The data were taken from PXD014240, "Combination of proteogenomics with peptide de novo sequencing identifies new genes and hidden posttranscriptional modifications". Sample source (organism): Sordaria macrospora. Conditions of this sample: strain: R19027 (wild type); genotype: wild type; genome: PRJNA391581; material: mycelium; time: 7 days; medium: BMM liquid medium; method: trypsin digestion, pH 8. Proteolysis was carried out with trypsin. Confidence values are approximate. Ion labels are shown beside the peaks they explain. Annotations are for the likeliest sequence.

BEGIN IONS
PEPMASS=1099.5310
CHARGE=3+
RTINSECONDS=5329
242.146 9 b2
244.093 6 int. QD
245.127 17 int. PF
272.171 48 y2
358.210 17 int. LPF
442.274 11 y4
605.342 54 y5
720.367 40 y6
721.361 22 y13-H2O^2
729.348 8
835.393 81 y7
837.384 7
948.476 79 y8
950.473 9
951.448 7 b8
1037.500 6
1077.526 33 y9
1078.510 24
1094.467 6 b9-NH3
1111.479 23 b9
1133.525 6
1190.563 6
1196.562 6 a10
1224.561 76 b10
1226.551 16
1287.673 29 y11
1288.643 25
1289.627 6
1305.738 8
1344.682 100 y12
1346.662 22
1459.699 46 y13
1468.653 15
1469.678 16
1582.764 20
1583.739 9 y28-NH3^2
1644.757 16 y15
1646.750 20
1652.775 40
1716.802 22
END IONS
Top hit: LQDQTVEHC(+57.02)LPFLAGQDGPLELN(+0.98)DYGLPR
Chance of being right: 98%
Modified residues: carbamidomethylation on C9 and deamidation on N23
Bond coverage: 15 of 28
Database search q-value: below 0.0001
Taxon: Sordaria macrospora
Residues whose order the peaks leave open: L1-Q2, D3-H8, P11-A14, G15-Q16, P19-L20, G26-L27, P28-R29